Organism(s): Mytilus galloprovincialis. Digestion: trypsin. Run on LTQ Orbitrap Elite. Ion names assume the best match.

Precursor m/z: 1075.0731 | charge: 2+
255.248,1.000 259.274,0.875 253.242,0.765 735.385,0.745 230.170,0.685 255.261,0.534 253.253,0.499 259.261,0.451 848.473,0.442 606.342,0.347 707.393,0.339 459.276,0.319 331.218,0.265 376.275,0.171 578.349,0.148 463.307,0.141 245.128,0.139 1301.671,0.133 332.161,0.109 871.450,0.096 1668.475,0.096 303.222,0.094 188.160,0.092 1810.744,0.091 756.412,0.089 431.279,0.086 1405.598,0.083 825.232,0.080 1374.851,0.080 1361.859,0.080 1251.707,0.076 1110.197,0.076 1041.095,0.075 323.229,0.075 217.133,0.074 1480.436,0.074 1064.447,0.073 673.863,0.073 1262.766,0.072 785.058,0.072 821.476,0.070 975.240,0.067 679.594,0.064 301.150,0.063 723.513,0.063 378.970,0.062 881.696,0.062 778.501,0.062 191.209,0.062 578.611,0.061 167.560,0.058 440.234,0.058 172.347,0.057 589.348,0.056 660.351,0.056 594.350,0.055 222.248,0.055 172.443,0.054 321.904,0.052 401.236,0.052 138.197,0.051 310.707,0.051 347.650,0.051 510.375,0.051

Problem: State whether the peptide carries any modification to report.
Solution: Yes. Modification list: a TMT 6/10/11-plex tag on the N-terminus and a TMT 6/10/11-plex tag on K14.

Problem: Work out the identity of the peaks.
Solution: 230.17 [whole tag], 301.15 [int. SVN], 303.22 [a1], 331.22 [b1], 332.16 [int. PFS], 376.28 [y1], 431.28 [a2], 459.28 [b2], 463.31 [y2], 578.35 [a3], 594.35 [y3], 606.34 [b3], 707.39 [a4], 735.39 [b4], 848.47 [b5], 871.45 [y5], 1301.67 [y9]

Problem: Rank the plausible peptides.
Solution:
1. [TMT6plex]-TQFELPFSVNYMSK[TMT6plex] - 0.99

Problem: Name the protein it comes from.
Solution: Presequence protease (MGAL_10B073703, A0A8B6ETH4), residues 324 to 337 (other genes whose proteins hold it: 1).

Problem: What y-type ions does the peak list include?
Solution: y1, y2, y3, y5 and y9.